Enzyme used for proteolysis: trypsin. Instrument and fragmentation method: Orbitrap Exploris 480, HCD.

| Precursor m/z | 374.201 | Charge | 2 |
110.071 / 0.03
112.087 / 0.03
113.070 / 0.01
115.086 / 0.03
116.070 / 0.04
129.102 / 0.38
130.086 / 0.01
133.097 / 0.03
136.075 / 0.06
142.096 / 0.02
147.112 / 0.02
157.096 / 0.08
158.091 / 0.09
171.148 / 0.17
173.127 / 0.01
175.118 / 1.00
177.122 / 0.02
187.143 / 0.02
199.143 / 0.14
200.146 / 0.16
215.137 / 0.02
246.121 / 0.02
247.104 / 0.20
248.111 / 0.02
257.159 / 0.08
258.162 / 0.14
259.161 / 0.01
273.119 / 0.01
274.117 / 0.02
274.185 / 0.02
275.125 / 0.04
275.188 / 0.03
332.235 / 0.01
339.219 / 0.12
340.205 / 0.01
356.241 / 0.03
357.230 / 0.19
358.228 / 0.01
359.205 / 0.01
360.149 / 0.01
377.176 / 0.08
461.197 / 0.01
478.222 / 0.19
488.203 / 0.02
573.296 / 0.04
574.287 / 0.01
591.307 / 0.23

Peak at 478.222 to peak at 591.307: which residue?
The residue mass of leucine or isoleucine (L/I) is 113.084, which matches the gap of 113.085.

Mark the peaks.
y1 +R at 175.118, y3 +SD at 377.176, y4 +T at 478.222, y5 +L at 591.307, b2 +GV at 157.096, y1-NH3 at 158.091, y2-NH3 at 273.119, y3-NH3 at 360.149, y4-NH3 at 461.197, a2 at 129.102, int LT-CO at 187.143, int LT at 215.137, R-NH3 immonium at 112.087

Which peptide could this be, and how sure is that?
1. GVLTSDR, high

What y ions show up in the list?
y1, y3, y4 and y5.

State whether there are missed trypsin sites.
There are none.

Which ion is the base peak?
m/z 175.118: y1, the last residue (R), charge 1+.